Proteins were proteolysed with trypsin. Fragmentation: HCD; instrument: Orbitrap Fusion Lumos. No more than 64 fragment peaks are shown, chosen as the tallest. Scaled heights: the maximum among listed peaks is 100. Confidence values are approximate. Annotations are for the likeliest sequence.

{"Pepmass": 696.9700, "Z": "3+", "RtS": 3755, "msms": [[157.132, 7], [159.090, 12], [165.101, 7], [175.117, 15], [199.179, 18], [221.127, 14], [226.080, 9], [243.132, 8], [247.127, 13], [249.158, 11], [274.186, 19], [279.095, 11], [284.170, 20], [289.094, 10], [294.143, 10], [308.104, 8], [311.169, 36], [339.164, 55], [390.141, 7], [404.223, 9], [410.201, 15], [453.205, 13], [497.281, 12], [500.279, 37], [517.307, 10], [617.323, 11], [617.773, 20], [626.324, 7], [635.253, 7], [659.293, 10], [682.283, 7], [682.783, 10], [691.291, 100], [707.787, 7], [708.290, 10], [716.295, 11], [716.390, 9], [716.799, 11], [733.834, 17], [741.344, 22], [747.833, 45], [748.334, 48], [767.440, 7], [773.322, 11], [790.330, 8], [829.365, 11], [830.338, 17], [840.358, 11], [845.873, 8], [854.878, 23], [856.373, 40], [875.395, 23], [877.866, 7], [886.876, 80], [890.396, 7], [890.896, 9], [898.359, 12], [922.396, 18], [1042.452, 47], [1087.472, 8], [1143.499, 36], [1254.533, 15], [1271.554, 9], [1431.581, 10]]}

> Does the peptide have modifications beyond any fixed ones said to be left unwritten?
Yes. To report: cyclisation to pyroglutamate on the N-terminus and carbamidomethylation on C7.

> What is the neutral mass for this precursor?
The neutral mass is 2087.888 Da, from (m/z − 1.00728) × 3.

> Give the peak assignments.
691.291,precursor-17^3
339.164,b3
1042.452,y8
856.373,y7
311.169,a3
1143.499,y9
741.344,y6
284.170,y2
410.201,b4
1254.533,y10-17
497.281,y4
159.090,imm. W
840.358,y13^2
716.799,y11^2 iso1
716.295,y11^2
708.290,y11-17^2 iso1
1431.581,y11
289.094,C[+57.0215]Q internal
1271.554,y10
226.080,b2
308.104,FC[+57.0215] internal
626.324,y5
390.141,C[+57.0215]QT internal
707.787,y11-17^2

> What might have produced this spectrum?
[-17.0265]-QNLATFC[+57.0215]QTWDDENVHK
Probability correct: 99%

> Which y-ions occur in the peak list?
y2, y4, y5, y6, y7, y8, y9, y10, y11 and y13.

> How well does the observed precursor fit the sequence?
The m/z calculates to 696.9742, so the error is -6.0 ppm.

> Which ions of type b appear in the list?
b2, b3 and b4.

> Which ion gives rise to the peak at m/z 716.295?
Peak at m/z 716.295, assigned y11^2: the last 11 residues (CQTWDDENVHK), charge 2+.